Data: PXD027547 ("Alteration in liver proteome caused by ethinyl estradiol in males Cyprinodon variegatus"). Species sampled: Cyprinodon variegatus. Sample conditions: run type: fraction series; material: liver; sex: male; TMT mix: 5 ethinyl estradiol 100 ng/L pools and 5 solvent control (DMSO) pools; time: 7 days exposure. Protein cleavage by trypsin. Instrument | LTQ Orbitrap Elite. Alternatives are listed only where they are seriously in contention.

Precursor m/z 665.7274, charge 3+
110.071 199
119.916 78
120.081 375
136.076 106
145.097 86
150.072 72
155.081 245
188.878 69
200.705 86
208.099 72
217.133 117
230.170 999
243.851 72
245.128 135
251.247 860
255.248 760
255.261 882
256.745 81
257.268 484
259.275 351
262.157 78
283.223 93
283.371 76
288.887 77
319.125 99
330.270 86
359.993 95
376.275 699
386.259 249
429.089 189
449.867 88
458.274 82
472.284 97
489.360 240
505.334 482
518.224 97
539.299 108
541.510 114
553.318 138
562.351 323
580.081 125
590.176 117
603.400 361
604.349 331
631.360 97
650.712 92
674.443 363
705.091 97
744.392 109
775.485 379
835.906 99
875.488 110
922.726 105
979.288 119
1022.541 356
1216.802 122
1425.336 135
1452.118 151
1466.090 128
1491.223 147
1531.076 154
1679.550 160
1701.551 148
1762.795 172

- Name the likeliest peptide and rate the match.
  FK[+229.1629]GPFTDVVTANLK[+229.1629]
Chance of being right: 99%

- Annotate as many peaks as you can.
  m/z 120.081: Imm-F
m/z 230.170: whole tag
m/z 376.275: y1+
m/z 489.360: y2+
m/z 505.334: b2+
m/z 562.351: b3+
m/z 603.400: y3+
m/z 674.443: y4+
m/z 775.485: y5+
m/z 1022.541: b7+

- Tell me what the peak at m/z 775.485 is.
  m/z: 775.485 | Ion: y5+ | Description: the last 5 residues (TANLK), charge 1+

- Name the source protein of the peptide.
  Vesicle-associated membrane protein-associated protein A (A0A3Q2FG38), residues 18 to 31.

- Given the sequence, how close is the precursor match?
  Expected m/z 665.7275; deviation -0.1 ppm.

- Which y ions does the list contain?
  y1, y2, y3, y4 and y5.